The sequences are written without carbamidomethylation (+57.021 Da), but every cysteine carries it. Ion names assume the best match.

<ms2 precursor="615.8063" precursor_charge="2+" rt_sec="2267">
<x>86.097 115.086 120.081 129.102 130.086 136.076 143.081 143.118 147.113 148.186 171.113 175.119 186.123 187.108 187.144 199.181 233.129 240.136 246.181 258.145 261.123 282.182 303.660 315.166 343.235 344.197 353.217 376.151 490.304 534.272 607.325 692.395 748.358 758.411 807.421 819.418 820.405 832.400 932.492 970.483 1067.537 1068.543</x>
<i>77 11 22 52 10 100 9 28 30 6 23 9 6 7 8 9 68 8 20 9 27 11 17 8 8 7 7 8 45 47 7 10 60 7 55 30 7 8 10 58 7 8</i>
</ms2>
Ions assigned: imm. F (120.081), y1-H2O (129.102), y1-NH3 (130.086), imm. Y (136.076), y1 (147.113), a2 (233.129), y2 (246.181), b2 (261.123), internal-PFV (344.197), internal-PYD (376.151), y4 (490.304), y9++ (534.272), y6 (692.395), y7 (807.421), y8 (970.483), y9 (1067.537), y9 isotope (1068.543)
Candidate: YPYDTTPFVK (firm, 99%)
Mods: none; Formula: C60H83N11O17; Theoretical neutral mass: 1229.5968 Da; Error: +1.0 ppm; Share of listed intensity explained: 60%; Backbone bonds with an ion: 7 of 9; Neutral mass: 1229.598 Da

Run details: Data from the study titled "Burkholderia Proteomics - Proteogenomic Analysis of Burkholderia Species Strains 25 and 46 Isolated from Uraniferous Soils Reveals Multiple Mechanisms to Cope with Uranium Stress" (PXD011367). Biological source: Burkholderia sp. H5.7(2011). Sample details: strain: SRS-46; genome: SAMN08567954; material: cells; treatment: untreated (no uranium); dose: 0 µM uranium; time: 1 day; medium: 4 M medium with 0.04% yeast extract. The digestion used trypsin. The experiment used Q Exactive as its mass spectrometer.